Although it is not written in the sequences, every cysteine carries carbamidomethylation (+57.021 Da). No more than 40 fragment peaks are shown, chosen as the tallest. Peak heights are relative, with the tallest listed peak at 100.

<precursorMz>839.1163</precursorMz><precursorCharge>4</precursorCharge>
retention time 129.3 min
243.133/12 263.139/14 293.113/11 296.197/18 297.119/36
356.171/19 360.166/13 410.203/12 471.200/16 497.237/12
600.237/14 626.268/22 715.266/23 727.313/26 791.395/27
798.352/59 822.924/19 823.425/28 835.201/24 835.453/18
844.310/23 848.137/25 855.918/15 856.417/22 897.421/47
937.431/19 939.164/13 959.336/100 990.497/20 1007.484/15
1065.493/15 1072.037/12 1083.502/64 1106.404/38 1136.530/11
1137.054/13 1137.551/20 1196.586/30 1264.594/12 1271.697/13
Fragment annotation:
360.166  y3 +FGH
626.268  y5 +HE
727.313  y6 +T
798.352  y7 +A
897.421  y8 +V
1083.502  y9 +W
1196.586  y10 +L
791.395  y14^2+
855.918  y15^2+ +E
356.171  b3 +AHF
471.200  b4 +D
600.237  b5 +E
715.266  b6 +D
844.310  b7 +E
959.336  b8 +D
1106.404  b9 +F
1065.493  y9-H2O
1007.484  y18-H2O^2+
293.113  int YE
856.417  y15^2+ isotope
Candidate: AHFDEDEDFTDGTYEGTNLLWVATHEFGH
Certainty: 99%
Modified residues: none
Formula: C150H201N37O52
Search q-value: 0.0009
Protein match: Peptidase metallopeptidase domain-containing protein (NEMVEDRAFT_v1g15302, A7SCE7)
Location: 159-187
Protein's organism: Nematostella vectensis
Order taken from the database: A1-F3, T10-Y14, G16-L19, H25-E26, F27-H29

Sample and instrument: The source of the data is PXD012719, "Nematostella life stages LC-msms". Sample species: Nematostella vectensis. The proteins underwent trypsin digestion. These are HCD spectra acquired on Q Exactive.